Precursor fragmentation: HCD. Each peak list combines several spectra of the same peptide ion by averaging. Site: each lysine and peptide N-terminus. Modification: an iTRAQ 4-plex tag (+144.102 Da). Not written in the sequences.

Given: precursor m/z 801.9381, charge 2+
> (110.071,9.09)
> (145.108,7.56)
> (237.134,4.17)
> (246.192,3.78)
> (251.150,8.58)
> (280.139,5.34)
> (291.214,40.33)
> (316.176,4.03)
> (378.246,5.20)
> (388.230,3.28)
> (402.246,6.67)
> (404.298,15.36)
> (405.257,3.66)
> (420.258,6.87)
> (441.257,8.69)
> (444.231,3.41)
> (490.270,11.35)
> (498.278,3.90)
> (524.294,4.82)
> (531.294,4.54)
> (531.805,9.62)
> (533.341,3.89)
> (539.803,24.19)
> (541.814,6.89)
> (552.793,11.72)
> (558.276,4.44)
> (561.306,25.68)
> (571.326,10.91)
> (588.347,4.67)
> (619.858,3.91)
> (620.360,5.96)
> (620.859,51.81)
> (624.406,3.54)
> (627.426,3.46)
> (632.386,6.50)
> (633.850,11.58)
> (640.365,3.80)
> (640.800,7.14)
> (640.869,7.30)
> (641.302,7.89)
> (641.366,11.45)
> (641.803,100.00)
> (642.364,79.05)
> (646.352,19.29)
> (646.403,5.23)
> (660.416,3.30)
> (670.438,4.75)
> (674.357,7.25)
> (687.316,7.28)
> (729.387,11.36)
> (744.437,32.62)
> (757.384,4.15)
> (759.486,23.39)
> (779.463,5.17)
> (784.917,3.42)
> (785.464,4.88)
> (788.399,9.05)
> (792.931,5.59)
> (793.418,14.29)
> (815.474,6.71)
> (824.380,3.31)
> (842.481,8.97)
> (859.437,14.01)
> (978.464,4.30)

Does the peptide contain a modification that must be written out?
None to report.

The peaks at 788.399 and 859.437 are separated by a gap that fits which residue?
Difference 71.038, in line with alanine (A) (residue mass 71.037).

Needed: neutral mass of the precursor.
1601.862 Da [(m/z − 1.00728) × 2].

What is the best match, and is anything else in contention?
VNTTNNAPNEIK
Confidence: 0.99

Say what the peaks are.
291.214 y1
404.298 y2
533.341 y3
744.437 y5
815.474 y6
674.357 b5
788.399 b6
859.437 b7
441.257 b3-18
792.931 precursor-18^2+
793.418 precursor-17^2+
145.108 intact tag

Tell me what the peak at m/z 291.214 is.
Assignment for m/z 291.214: y1, i.e. the last residue (K), charge 1+.

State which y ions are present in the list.
y1, y2, y3, y5 and y6.